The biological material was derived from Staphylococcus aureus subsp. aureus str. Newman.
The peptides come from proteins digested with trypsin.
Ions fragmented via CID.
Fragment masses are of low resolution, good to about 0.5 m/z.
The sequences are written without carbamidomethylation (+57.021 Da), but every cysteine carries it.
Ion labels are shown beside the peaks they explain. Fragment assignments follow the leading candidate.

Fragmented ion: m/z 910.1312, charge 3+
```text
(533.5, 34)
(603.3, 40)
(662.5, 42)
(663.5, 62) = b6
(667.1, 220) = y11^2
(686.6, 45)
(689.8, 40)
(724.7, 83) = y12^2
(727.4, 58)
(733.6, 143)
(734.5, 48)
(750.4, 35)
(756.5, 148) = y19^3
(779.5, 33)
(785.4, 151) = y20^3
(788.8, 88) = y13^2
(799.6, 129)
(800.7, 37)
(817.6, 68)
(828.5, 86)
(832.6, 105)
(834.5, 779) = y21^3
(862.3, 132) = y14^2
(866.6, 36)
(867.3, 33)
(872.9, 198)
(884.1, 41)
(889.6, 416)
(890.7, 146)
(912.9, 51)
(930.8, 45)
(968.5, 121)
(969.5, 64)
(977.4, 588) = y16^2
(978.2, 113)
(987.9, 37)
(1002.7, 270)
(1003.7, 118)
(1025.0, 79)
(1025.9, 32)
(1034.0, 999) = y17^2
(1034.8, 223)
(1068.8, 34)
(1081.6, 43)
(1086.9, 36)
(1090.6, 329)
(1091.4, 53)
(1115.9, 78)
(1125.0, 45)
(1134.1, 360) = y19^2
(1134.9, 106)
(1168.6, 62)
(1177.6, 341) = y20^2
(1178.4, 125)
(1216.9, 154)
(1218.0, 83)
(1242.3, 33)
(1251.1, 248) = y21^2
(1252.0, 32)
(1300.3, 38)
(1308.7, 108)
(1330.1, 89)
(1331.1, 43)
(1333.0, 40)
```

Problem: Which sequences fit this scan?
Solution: IDFSSILETFKDSLSQEQEVTRR [0.99]

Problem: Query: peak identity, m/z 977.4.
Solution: Ion: y16^2. m/z: 977.4. Corresponds to the last 16 residues (ETFKDSLSQEQEVTRR), charge 2+.

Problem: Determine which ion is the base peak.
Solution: m/z 1034.0: y17^2, the last 17 residues (LETFKDSLSQEQEVTRR), charge 2+.

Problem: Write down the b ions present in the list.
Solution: b6.

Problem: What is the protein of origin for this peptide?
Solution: Bacterial non-heme ferritin (ftnA, Q99SZ3), residues 78 to 100.